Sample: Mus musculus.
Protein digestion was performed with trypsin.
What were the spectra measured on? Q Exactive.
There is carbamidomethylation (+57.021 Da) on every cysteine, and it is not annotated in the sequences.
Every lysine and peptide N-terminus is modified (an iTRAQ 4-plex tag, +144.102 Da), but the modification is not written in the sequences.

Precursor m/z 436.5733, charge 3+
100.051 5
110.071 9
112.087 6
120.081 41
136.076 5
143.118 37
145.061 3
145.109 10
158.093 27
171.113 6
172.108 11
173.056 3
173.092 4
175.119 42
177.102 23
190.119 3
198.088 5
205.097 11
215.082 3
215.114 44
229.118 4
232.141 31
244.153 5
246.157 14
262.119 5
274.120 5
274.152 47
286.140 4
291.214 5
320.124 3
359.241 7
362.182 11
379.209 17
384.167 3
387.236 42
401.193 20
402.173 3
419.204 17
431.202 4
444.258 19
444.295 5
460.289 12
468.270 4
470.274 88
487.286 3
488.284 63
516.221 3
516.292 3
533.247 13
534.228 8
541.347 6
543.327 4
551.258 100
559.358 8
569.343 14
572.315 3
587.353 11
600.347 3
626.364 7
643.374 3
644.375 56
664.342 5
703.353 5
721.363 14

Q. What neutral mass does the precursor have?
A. 1306.698 Da [(m/z − 1.00728) × 3].

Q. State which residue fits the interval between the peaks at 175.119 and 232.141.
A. Here the gap is 57.022, a match for glycine (G) with its residue mass of 57.021.

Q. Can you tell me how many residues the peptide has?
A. The peptide has 11 residues.

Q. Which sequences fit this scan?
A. ELTVGIN(+0.98)GFGR, probability 98%

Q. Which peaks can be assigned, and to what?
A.
R-NH3 immonium: 112.087
F immonium: 120.081
int GI-CO: 143.118
int N(+0.98)G-CO: 145.061
tag ion: 145.109
y1-NH3: 158.093
int GI: 171.113
int N(+0.98)G: 173.056
y1: 175.119
int GF-CO: 177.102
int GF: 205.097
y2-NH3: 215.114
int IN(+0.98): 229.118
y2: 232.141
a1: 246.157
int GFG: 262.119
b1: 274.152
int GIN(+0.98): 286.140
int N(+0.98)GF: 320.124
a2: 359.241
y3-NH3: 362.182
y3: 379.209
b2: 387.236
y4-NH3: 419.204
a3: 460.289
b3-H2O: 470.274
b3: 488.284
y5-NH3: 534.228
y5: 551.258
a4: 559.358
b4-H2O: 569.343
b4: 587.353
b5-H2O: 626.364
b5: 644.375
y6: 664.342
y7: 721.363

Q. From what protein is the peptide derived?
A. Glyceraldehyde-3-phosphate dehydrogenase, testis-specific (Gapdhs, Q64467), residues 107 to 117.

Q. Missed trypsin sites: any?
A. Missed cleavages: none.